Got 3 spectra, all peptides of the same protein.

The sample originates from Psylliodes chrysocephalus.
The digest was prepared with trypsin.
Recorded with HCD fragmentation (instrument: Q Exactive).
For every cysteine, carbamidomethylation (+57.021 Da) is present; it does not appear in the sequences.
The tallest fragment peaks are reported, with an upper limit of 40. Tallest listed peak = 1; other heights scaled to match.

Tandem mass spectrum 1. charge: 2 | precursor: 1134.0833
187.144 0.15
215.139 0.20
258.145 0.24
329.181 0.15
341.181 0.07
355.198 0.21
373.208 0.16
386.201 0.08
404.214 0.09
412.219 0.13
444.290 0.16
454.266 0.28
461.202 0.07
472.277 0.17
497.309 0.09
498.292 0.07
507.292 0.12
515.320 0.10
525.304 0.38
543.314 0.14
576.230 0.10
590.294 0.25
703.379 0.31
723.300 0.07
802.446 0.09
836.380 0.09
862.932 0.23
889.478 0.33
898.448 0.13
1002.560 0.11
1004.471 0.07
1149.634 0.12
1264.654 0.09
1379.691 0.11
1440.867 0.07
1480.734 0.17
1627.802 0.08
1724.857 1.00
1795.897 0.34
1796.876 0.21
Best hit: TLTGVAPFTDDFISVLWQEK (99%)
Fragment ions: a2 187.144 | b2 215.139 | y2-H2O 258.145 | TGVA internal 329.181 | b4-H2O 355.198 | b4 373.208 | y3-H2O 386.201 | y3 404.214 | b5-H2O 454.266 | PFTD internal 461.202 | b5 472.277 | a6 515.320 | b6-H2O 525.304 | b6 543.314 | PFTDD internal 576.230 | y4 590.294 | y5 703.379 | PFTDDF internal 723.300 | y6 802.446 | y14++ 862.932 | y7 889.478 | y15++ 898.448 | y8 1002.560 | y9 1149.634 | y10 1264.654 | y11 1379.691 | y12 1480.734 | y13 1627.802 | y14 1724.857 | y15 1795.897

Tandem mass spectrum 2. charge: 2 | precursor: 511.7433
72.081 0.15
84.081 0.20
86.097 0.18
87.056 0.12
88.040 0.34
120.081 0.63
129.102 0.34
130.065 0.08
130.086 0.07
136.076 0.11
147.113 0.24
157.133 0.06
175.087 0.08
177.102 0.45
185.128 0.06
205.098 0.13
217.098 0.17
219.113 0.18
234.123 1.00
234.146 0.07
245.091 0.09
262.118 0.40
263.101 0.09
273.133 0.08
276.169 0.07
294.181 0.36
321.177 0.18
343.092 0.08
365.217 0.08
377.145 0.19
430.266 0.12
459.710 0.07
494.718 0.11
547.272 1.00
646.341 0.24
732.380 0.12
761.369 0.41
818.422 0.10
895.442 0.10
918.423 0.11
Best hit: NFDVPESSK (99%)
Fragment ions: Imm-V 72.081 | Imm-K-NH3 84.081 | a1 87.056 | Imm-D 88.040 | Imm-F 120.081 | y1-H2O 129.102 | y1-NH3 130.086 | y1 147.113 | y4-NH3++ 217.098 | a2 234.123 | y2 234.146 | b2-NH3 245.091 | b2 262.118 | FD internal 263.101 | y3 321.177 | b3 377.145 | y5 547.272 | y6 646.341 | y7 761.369

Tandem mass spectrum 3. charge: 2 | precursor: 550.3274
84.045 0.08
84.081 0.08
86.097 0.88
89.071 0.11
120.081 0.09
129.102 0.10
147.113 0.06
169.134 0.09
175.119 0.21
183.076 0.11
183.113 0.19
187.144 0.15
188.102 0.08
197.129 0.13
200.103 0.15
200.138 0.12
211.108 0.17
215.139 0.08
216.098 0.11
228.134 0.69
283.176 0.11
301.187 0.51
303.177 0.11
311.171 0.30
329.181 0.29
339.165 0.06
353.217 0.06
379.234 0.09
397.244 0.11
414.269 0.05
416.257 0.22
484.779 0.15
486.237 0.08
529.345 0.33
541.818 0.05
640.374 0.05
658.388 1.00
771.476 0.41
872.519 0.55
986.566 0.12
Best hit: LNTIEILQR (99%)
Fragment ions: Imm-E-H2O 84.045 | Imm-L/I 86.097 | y1 175.119 | TI-CO internal 187.144 | NT-CO internal 188.102 | TI-H2O internal 197.129 | a2 200.138 | b2-NH3 211.108 | TI internal 215.139 | NT internal 216.098 | b2 228.134 | a3 301.187 | y2 303.177 | b3-H2O 311.171 | b3 329.181 | y3 416.257 | y8-H2O++ 484.779 | y4 529.345 | prec-NH3++ 541.818 | y5-H2O 640.374 | y5 658.388 | y6 771.476 | y7 872.519 | y8 986.566

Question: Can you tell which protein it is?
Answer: MICOS complex subunit MIC60 (PSYICH_LOCUS14393, A0A9P0D8Y2).

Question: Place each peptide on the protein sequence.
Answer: TLTGVAPFTDDFISVLWQEK (85-104), NFDVPESSK (293-301), LNTIEILQR (655-663).

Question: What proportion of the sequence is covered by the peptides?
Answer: Coverage: 38 of 723 residues, 5%.